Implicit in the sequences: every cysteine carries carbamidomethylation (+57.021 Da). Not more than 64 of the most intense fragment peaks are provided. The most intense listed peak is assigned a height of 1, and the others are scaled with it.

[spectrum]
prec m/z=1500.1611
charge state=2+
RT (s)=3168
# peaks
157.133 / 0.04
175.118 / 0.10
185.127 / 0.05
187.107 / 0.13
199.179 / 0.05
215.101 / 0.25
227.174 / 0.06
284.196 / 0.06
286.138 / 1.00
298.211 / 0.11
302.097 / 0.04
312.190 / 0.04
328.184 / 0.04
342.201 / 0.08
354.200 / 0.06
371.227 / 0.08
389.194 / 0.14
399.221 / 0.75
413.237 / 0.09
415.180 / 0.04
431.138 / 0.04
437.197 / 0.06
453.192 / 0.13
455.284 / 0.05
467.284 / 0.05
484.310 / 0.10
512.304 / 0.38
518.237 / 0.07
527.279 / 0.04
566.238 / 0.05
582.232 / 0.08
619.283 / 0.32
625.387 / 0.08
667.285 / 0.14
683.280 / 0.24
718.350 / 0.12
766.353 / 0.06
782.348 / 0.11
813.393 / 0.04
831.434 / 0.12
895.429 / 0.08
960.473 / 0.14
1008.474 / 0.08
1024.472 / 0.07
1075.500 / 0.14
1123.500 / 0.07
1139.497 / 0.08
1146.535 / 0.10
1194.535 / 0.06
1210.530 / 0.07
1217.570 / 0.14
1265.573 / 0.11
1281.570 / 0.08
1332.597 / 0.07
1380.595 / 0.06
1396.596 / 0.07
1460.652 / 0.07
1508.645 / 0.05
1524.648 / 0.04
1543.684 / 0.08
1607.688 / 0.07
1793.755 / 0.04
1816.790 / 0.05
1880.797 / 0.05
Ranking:
  DVALLIDGEESWM[Oxidation]QDAADELVTEMM[Oxidation]R, 0.55
  DVALLIDGEESWM[Oxidation]QDAADELVTEM[Oxidation]MR, 0.45
Same sequence; the site is what is uncertain.
Organism: Flavobacterium johnsoniae | Observed mass: 2998.308 Da
Labelled peaks, assuming the first: 286.138 -> b3, 399.221 -> b4, 512.304 -> b5, 619.283 -> y5-CH4SO, 215.101 -> b2, 683.280 -> y5, 389.194 -> y3-CH4SO, 960.473 -> y8-CH4SO, 1075.500 -> y9-CH4SO, 1217.570 -> y11-CH4SO, 453.192 -> y3, 187.107 -> a2, 718.350 -> y6-CH4SO, 831.434 -> y7-CH4SO, 782.348 -> y6, 298.211 -> ALL internal, 1146.535 -> y10-CH4SO, 175.118 -> y1, 484.310 -> a5, 582.232 -> y4, 1281.570 -> y11, 895.429 -> y7, 625.387 -> b6, 371.227 -> a4, 342.201 -> LID internal, 1139.497 -> y9, 1460.652 -> y13-CH4SO, 518.237 -> y4-CH4SO, 1024.472 -> y8, 1210.530 -> y10, 1607.688 -> y14-CH4SO, 1396.596 -> y12, 1332.597 -> y12-CH4SO, 227.174 -> LL internal, 284.196 -> VAL internal, 199.179 -> LL-CO internal, 1880.797 -> y16-CH4SO, 455.284 -> LLID internal, 185.127 -> AL internal, 431.138 -> DGEE internal, 157.133 -> AL-CO internal, 1524.648 -> y13, 302.097 -> DGE internal, 415.180 -> IDGE internal

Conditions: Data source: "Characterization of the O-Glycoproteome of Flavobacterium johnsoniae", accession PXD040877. The origin of the sample is Flavobacterium johnsoniae UW101. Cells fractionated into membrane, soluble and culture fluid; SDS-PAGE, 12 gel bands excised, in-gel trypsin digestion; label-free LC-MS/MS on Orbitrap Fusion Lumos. Digestion enzyme: trypsin. Run on Orbitrap Fusion Lumos.